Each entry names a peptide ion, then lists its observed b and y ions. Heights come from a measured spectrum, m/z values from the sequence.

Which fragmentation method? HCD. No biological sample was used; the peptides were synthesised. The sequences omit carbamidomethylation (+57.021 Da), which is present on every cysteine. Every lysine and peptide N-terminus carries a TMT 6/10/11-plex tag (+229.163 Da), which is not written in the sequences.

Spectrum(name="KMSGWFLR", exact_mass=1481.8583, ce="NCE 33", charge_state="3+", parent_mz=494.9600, moz=np.array([175.119, 288.203, 294.218, 359.738, 403.254, 431.765, 435.271, 524.804, 598.339, 621.351, 654.881, 678.372, 765.404, 896.445]), I=np.array([67, 3, 14, 9, 10, 12, 4, 72, 100, 2, 37, 9, 7, 9]), annotation=["y1", "y2", "b1^2", "b2^2", "b3^2", "b4^2", "y3", "b5^2", "b6^2", "y4", "b7^2", "y5", "y6", "y7"])

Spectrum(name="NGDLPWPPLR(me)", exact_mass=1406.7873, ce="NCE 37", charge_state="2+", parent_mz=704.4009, moz=np.array([189.135, 302.219, 344.213, 399.271, 401.235, 496.324, 516.262, 629.346, 682.404, 726.398, 779.456, 892.540, 912.478, 1007.567, 1009.530, 1064.589, 1219.667]), I=np.array([45, 1, 13, 3, 6, 23, 100, 51, 6, 17, 22, 33, 33, 1, 1, 5, 2]), annotation=["y1", "y2", "b1", "y3", "b2", "y4", "b3", "b4", "y5", "b5", "y6", "y7", "b6", "y8", "b7", "y9", "b9"])

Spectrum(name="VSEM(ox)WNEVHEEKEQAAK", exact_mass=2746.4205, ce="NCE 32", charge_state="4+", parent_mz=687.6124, moz=np.array([329.239, 376.276, 416.271, 447.313, 509.956, 518.350, 542.979, 545.313, 566.858, 585.993, 624.007, 631.379, 646.409, 658.333, 679.324, 686.034, 692.349, 695.901, 701.347, 735.045, 743.845, 744.033, 764.430, 767.712, 775.451, 807.070, 813.964, 878.486, 935.507, 992.471, 1028.547, 1121.513, 1220.582]), I=np.array([3, 9, 4, 13, 55, 16, 22, 11, 15, 6, 5, 36, 11, 5, 15, 5, 28, 71, 5, 4, 9, 6, 100, 4, 6, 4, 24, 14, 5, 3, 4, 11, 6]), annotation=["b1", "y1", "b2", "y2", "y9^3", "y3", "y10^3", "b3", "y6^2", "y11^3", "y12^3", "y7^2", "y4", "b12^3", "b9^2", "y13^3", "b4", "y8^2", "b13^3", "y14^3", "b10^2", "b14^3", "y9^2", "b15^3", "y5", "y16^3", "y10^2", "y11^2", "y12^2", "b6", "y13^2", "b7", "b8"])

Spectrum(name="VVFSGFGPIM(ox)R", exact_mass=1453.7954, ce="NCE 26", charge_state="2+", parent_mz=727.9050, moz=np.array([175.119, 329.239, 428.307, 575.375, 589.313, 662.407, 793.403, 866.497, 880.435, 923.519, 1027.503, 1126.571, 1133.656, 1280.691]), I=np.array([22, 100, 57, 26, 10, 17, 8, 24, 14, 19, 34, 51, 17, 10]), annotation=["y1", "b1", "b2", "b3", "y5", "b4", "y7", "b6", "y8", "b7", "y9", "y10", "b9", "b10"])

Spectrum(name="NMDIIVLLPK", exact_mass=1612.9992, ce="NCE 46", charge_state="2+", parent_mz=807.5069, moz=np.array([344.213, 376.276, 473.328, 475.254, 586.413, 590.281, 699.497, 703.365, 816.449, 915.517, 1028.601]), I=np.array([22, 15, 45, 8, 4, 100, 1, 41, 33, 15, 3]), annotation=["b1", "y1", "y2", "b2", "y3", "b3", "y4", "b4", "b5", "b6", "b7"])